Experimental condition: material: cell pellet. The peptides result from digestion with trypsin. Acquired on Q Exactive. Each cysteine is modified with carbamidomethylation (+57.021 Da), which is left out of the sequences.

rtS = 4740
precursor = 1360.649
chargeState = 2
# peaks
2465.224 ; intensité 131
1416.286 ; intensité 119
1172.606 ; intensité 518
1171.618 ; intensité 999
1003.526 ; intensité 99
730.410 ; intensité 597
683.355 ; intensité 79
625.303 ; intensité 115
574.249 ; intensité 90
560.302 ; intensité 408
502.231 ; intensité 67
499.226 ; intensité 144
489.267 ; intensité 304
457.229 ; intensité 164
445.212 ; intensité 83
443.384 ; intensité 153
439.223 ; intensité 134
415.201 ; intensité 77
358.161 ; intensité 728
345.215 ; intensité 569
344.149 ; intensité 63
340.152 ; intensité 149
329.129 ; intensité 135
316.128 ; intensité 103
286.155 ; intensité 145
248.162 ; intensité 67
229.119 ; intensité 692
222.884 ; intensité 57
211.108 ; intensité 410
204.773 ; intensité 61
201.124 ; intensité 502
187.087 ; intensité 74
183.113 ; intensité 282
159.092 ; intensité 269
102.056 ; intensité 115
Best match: EVEVWSFDDIDVDPACIGLAGSPTK (good)
Mods: only the fixed ones
Molecular formula: C120H182N28O42S
Calculated mass: 2719.2687 Da
Explained intensity: 78%
Cleavages seen: 10 of 24
Stretches of unproven order: E1-V2, W5-D13, P14-A15, C16-I17, G18-L19, G21-S22, T24-K25
Assigned peaks: a1 at 102.056 | W immonium at 159.092 | a2 at 201.124 | b2-H2O at 211.108 | b2 at 229.119 | y2 at 248.162 | internal-VW at 286.155 | internal-PAC at 329.129 | b3-H2O at 340.152 | y3 at 345.215 | b3 at 358.161 | internal-EVW at 415.201 | b4-H2O at 439.223 | b4 at 457.229 | y5 at 489.267 | internal-EVWS at 502.231 | y6 at 560.302 | b5-H2O at 625.303 | y8 at 730.410 | y10 at 1003.526 | y12 at 1171.618